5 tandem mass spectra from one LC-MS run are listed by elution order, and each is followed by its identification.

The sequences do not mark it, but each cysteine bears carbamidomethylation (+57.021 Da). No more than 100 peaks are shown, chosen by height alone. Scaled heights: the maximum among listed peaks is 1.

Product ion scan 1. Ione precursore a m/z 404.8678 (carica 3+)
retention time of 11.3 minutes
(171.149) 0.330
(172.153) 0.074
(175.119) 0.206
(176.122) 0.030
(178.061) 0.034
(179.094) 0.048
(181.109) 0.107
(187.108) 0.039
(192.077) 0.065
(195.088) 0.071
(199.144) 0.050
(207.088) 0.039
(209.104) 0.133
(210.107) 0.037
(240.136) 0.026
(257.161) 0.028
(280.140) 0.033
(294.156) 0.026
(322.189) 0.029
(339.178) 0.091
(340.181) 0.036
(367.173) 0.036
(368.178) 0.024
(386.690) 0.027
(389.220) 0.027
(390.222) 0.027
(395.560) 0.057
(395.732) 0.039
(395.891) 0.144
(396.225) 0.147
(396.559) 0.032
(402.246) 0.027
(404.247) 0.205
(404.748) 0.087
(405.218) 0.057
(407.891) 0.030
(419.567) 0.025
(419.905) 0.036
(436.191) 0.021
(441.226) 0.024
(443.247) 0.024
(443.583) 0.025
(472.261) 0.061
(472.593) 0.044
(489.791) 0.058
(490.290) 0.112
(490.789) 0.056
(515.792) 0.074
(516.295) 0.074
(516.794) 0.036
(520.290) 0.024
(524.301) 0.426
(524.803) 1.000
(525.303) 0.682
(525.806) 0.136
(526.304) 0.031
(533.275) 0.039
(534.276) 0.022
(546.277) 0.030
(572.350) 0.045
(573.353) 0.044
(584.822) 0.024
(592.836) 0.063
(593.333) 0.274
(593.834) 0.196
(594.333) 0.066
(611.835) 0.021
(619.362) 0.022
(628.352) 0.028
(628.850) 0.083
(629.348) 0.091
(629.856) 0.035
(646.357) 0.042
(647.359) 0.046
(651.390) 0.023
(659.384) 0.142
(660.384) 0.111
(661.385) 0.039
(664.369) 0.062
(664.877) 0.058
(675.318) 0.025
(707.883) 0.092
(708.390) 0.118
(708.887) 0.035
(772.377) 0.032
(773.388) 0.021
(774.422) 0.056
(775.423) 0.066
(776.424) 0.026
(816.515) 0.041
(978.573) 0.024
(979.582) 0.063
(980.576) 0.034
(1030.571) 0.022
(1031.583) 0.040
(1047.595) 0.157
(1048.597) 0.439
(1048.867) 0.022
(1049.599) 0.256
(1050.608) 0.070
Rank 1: GHVFPESHFR [highly likely, 90%]
Identified fragments: 175.119 [y1+]; 195.088 [b2+]; 772.377 [y6+]; 176.122 [y1+ iso1]; 546.277 [y4+]; 322.189 [y2+]; 386.690 [y6++]; 294.156 [b3+]; 675.318 [y5+]; 441.226 [b4+]

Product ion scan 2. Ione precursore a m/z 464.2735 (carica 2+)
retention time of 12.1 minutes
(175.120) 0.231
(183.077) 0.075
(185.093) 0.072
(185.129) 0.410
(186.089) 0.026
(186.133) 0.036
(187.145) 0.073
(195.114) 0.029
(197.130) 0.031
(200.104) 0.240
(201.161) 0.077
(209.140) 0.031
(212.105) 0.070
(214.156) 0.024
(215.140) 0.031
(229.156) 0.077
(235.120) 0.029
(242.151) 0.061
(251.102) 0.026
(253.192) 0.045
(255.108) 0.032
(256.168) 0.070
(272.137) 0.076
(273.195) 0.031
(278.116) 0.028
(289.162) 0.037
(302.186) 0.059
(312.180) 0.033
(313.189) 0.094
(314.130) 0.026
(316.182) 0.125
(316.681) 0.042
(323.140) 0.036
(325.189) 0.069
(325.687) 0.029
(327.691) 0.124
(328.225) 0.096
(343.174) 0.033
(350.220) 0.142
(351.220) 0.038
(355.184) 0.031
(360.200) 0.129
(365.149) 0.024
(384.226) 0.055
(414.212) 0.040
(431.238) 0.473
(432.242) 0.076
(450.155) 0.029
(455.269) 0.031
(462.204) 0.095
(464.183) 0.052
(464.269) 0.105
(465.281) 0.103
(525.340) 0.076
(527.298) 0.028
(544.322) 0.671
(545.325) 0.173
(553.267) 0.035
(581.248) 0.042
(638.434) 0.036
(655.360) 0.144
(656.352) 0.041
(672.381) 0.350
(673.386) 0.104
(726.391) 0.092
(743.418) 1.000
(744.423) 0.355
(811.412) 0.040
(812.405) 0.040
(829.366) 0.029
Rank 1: AIAQLAANR [almost certain, 99%]
Identified fragments: 743.418 [y7+]; 544.322 [y5+]; 431.238 [y4+]; 185.129 [b2+]; 744.423 [y7+ iso1]; 672.381 [y6+]; 200.104 [int AQ]; 175.120 [y1+]; 545.325 [y5+ iso1]; 655.360 [y6-NH3+]; 360.200 [y3+]; 673.386 [y6+ iso1]; 313.189 [int IAQ]; 726.391 [y7-NH3+]; 432.242 [y4+ iso1]; 272.137 [y2-NH3+]; 256.168 [b3+]; 242.151 [int QL]; 384.226 [b4+]; 414.212 [y4-NH3+]; 289.162 [y2+]; 186.133 [b2+ iso1]; 343.174 [y3-NH3+]; 455.269 [prec-H2O++]; 527.298 [y5-NH3+]; 186.089 [int AN]; 214.156 [int QL-CO]

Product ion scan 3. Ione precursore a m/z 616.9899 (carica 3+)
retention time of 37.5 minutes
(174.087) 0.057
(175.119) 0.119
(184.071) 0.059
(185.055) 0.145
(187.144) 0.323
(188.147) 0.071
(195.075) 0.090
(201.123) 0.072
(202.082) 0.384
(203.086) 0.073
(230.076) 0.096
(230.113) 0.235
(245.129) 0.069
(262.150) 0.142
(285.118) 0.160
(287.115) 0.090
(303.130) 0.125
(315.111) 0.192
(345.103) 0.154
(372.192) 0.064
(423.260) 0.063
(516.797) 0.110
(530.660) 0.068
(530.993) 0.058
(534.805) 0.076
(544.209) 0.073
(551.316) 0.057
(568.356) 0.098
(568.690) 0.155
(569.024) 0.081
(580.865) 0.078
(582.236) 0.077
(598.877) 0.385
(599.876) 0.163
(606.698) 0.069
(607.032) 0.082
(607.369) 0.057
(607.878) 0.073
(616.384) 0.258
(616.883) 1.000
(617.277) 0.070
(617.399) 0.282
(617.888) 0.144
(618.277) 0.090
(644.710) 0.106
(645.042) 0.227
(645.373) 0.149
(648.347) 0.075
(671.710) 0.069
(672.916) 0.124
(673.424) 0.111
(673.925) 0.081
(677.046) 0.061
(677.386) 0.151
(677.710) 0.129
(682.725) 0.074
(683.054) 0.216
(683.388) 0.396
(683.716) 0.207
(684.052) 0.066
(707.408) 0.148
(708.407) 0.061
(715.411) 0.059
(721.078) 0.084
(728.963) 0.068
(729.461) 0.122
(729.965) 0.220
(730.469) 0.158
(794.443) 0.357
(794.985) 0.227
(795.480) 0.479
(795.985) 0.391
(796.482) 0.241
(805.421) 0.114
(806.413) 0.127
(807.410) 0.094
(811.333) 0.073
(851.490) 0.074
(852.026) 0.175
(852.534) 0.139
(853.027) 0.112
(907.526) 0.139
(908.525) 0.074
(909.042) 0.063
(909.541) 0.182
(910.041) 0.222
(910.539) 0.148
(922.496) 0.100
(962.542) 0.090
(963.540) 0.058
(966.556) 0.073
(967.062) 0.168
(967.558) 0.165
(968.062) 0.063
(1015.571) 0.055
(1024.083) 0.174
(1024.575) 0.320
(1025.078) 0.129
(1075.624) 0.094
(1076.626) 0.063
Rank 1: TQPGCPTSILSGVQYIK [highly likely, 90%]
Identified fragments: 794.443 [y7+]; 230.113 [b2+]; 707.408 [y6+]; 907.526 [y8+]; 908.525 [y8+ iso1]; 811.333 [b8-H2O+]; 544.209 [b5+]; 423.260 [y3+]; 708.407 [y6+ iso1]; 551.316 [y4+]

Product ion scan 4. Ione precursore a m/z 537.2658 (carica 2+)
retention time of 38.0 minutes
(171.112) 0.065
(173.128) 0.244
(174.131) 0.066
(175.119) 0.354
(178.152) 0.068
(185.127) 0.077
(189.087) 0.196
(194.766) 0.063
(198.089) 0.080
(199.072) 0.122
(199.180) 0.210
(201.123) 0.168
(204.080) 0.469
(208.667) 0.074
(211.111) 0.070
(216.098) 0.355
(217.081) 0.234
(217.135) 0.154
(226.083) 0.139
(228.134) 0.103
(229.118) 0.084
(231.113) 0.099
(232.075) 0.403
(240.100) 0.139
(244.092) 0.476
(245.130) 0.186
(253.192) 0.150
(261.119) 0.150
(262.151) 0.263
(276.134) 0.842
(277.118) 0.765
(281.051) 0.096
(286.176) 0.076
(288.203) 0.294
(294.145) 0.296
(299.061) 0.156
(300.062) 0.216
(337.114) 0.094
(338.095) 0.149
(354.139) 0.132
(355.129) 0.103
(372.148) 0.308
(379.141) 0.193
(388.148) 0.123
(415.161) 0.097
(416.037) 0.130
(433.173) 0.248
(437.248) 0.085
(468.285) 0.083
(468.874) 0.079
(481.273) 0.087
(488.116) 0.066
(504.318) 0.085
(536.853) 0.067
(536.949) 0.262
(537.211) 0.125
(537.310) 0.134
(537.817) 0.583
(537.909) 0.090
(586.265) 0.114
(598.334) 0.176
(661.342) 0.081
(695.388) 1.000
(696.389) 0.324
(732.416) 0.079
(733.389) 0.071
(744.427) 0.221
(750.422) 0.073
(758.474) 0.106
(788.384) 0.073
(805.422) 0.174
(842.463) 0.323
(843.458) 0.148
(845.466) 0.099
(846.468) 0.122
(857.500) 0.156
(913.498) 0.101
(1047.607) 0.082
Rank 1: CAFPFLYR [almost certain, 98%]
Identified fragments: 695.388 [y5+]; 204.080 [a2+]; 232.075 [b2+]; 175.119 [y1+]; 696.389 [y5+ iso1]; 842.463 [y6+]; 379.141 [b3+]; 598.334 [y4+]; 913.498 [y7+]

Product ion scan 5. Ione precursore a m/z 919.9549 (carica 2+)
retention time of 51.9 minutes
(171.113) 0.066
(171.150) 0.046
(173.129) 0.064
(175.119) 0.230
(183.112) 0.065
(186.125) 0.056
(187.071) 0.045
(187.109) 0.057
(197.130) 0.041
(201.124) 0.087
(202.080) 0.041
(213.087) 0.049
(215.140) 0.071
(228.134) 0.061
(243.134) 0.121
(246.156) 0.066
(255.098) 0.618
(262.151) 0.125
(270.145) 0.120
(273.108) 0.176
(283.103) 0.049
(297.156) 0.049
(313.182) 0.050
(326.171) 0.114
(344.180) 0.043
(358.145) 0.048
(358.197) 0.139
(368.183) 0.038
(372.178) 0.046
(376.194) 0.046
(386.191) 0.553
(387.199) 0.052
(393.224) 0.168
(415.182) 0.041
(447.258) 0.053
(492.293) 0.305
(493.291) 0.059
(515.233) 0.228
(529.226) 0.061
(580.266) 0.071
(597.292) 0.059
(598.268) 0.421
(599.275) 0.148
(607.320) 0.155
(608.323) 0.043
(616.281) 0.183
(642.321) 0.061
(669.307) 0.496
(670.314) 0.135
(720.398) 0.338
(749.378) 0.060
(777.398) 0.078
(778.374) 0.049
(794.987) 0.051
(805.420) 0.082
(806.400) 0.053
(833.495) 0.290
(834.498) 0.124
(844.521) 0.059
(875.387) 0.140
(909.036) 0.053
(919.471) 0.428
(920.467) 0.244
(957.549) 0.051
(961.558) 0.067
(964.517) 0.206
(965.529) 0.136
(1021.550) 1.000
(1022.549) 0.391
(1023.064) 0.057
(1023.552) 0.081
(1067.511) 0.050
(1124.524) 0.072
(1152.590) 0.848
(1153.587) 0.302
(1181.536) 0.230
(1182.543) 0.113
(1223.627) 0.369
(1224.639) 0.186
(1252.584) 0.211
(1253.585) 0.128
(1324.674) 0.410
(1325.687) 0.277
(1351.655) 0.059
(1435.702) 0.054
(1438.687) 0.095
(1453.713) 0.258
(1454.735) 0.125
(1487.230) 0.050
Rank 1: [+42.0106]-TELETAMGMIIDVFAR [almost certain, 99%]
Identified fragments: 1021.550 [y9+]; 1152.590 [y10+]; 255.098 [b2-H2O+]; 386.191 [b3+]; 669.307 [b6-H2O+]; 598.268 [b5-H2O+]; 1324.674 [y12+]; 1022.549 [y9+ iso1]; 1223.627 [y11+]; 720.398 [y6+]; 492.293 [y4+]; 1153.587 [y10+ iso1]; 833.495 [y7+]; 1325.687 [y12+ iso1]; 1453.713 [y13+]; 175.119 [y1+]; 515.233 [b4+]; 964.517 [y8+]; 1224.639 [y11+ iso1]; 616.281 [b5+]; 273.108 [b2+]; 393.224 [y3+]; 607.320 [y5+]; 599.275 [b5-H2O+ iso1]; 875.387 [b8+]; 358.197 [a3+]; 670.314 [b6-H2O+ iso1]; 834.498 [y7+ iso1]; 243.134 [int EL]; 326.171 [int LET-H2O]; 1023.552 [y9+ iso2]; 215.140 [int EL-CO]; 246.156 [y2+]; 1435.702 [y13-H2O+]; 372.178 [int ELE]; 376.194 [y3-NH3+]; 608.323 [y5+ iso1]; 344.180 [int LET]; 368.183 [b3-H2O+]

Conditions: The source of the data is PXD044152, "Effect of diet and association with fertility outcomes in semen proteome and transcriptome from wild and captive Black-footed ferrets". Organism(s): Mustela nigripes. Conditions of this sample: material: semen (pooled by diet group); method: C18 nanoLC 60 min, Orbitrap Exploris 480, data-dependent acquisition. Proteolytic enzyme: trypsin.